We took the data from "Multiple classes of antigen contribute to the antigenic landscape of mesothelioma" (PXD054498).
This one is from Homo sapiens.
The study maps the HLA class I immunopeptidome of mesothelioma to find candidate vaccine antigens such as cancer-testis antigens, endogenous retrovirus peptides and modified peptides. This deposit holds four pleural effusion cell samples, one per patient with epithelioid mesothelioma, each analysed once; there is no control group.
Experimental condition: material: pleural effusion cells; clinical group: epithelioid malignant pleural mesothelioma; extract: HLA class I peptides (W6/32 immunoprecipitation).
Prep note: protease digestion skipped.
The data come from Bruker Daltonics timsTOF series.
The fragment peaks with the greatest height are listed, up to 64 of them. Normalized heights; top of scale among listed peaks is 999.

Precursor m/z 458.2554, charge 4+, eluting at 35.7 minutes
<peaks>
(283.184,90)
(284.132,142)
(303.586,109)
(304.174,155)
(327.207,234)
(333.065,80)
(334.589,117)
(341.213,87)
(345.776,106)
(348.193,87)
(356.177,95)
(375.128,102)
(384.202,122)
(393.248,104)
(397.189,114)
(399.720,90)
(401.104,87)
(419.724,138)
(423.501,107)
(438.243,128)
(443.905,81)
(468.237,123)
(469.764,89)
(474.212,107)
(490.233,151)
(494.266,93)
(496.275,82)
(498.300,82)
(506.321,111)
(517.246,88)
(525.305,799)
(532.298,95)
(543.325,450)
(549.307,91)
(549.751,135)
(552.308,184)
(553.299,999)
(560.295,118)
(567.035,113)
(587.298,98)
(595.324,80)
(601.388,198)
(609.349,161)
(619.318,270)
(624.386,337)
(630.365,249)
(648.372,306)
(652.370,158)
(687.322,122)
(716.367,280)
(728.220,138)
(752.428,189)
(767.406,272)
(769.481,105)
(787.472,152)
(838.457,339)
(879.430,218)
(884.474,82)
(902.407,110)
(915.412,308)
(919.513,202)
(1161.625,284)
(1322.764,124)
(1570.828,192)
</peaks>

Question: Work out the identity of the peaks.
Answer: 543.325 is y4 | 630.365 is y5 +S | 767.406 is y6 +H | 384.202 is y6++ | 838.457 is y7 +A | 419.724 is y7++ | 752.428 is y13++ | 327.207 is b3 +LRG | 553.299 is b5 +PE | 652.370 is b6 +V | 532.298 is b10++ | 1570.828 is b14 | 525.305 is y4-H2O | 919.513 is y8-H2O | 1161.625 is y10-NH3 | 438.243 is b8-H2O++ | 341.213 is internal-VQL

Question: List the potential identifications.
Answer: LRGPEVQLVAHSPWLK (prob. 90%)

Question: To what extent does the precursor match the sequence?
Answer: theoretical_mz=458.2651; error=-21.1 ppm.

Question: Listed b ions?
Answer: b3, b5, b6, b10 and b14.